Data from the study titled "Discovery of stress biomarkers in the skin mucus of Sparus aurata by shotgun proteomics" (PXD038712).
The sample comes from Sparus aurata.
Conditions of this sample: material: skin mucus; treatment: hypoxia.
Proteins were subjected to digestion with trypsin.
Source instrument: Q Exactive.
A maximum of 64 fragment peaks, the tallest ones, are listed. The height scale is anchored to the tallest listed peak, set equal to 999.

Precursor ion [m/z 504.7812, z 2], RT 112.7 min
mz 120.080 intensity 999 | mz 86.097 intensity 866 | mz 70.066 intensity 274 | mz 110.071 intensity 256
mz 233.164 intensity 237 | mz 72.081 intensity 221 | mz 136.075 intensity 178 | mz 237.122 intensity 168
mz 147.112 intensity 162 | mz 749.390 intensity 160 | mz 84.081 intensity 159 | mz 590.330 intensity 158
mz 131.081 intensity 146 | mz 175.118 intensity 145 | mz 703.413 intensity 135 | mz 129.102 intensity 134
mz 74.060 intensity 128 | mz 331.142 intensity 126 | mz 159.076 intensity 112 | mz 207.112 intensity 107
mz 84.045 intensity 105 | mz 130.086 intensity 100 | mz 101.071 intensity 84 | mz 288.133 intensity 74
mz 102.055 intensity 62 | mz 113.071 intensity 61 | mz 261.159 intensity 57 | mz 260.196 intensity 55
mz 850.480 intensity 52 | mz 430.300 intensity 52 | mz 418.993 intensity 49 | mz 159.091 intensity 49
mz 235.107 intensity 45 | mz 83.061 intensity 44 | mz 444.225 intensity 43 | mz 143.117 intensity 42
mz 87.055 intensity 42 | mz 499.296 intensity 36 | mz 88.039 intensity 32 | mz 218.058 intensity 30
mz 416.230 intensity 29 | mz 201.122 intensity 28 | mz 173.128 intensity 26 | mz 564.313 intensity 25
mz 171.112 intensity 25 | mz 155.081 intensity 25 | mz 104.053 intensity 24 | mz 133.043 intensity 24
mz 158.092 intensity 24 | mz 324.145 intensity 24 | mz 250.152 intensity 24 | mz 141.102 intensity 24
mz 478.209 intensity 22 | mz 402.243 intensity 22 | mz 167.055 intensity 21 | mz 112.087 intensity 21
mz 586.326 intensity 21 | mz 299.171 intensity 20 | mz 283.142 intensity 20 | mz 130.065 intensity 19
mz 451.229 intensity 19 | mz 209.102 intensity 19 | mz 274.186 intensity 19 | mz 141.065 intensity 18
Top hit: ASFLC[Carbamidomethyl]GLIK (99%)
Chemical formula: C46H77N11O12S; Calculated monoisotopic mass: 1007.5474 Da; Backbone bonds with an ion: 6 of 8; Taxon: Sparus aurata; Measured neutral mass: 1007.548 Da; Order not shown by the fragments: A1-S2, G6-L7
Marked peaks:
mz 120.080 intensity 999 imm(F) | mz 86.097 intensity 866 imm(L/I) | mz 70.066 intensity 274 n/a | mz 110.071 intensity 256 n/a
mz 233.164 intensity 237 internal-FL-CO | mz 72.081 intensity 221 n/a | mz 136.075 intensity 178 n/a | mz 237.122 intensity 168 n/a
mz 147.112 intensity 162 y1 | mz 749.390 intensity 160 n/a | mz 84.081 intensity 159 imm(K-NH3) | mz 590.330 intensity 158 y5
mz 131.081 intensity 146 a2 | mz 175.118 intensity 145 n/a | mz 703.413 intensity 135 y6 | mz 129.102 intensity 134 y1-H2O
mz 74.060 intensity 128 n/a | mz 331.142 intensity 126 internal-LC[Carbamidomethyl]G | mz 159.076 intensity 112 b2 | mz 207.112 intensity 107 internal-SF-CO
mz 84.045 intensity 105 n/a | mz 130.086 intensity 100 y1-NH3 | mz 101.071 intensity 84 n/a | mz 288.133 intensity 74 b3-H2O
mz 102.055 intensity 62 n/a | mz 113.071 intensity 61 n/a | mz 261.159 intensity 57 internal-FL | mz 260.196 intensity 55 y2
mz 850.480 intensity 52 y7 | mz 430.300 intensity 52 y4 | mz 418.993 intensity 49 n/a | mz 159.091 intensity 49 n/a
mz 235.107 intensity 45 internal-SF | mz 83.061 intensity 44 n/a | mz 444.225 intensity 43 internal-LC[Carbamidomethyl]GL | mz 143.117 intensity 42 internal-GL-CO
mz 87.055 intensity 42 n/a | mz 499.296 intensity 36 n/a | mz 88.039 intensity 32 n/a | mz 218.058 intensity 30 internal-C[Carbamidomethyl]G
mz 416.230 intensity 29 n/a | mz 201.122 intensity 28 n/a | mz 173.128 intensity 26 n/a | mz 564.313 intensity 25 n/a
mz 171.112 intensity 25 internal-GL | mz 155.081 intensity 25 n/a | mz 104.053 intensity 24 n/a | mz 133.043 intensity 24 imm(C(cam))
mz 158.092 intensity 24 n/a | mz 324.145 intensity 24 n/a | mz 250.152 intensity 24 n/a | mz 141.102 intensity 24 n/a
mz 478.209 intensity 22 internal-FLC[Carbamidomethyl]G | mz 402.243 intensity 22 n/a | mz 167.055 intensity 21 n/a | mz 112.087 intensity 21 n/a
mz 586.326 intensity 21 n/a | mz 299.171 intensity 20 n/a | mz 283.142 intensity 20 n/a | mz 130.065 intensity 19 n/a
mz 451.229 intensity 19 n/a | mz 209.102 intensity 19 n/a | mz 274.186 intensity 19 n/a | mz 141.065 intensity 18 b2-H2O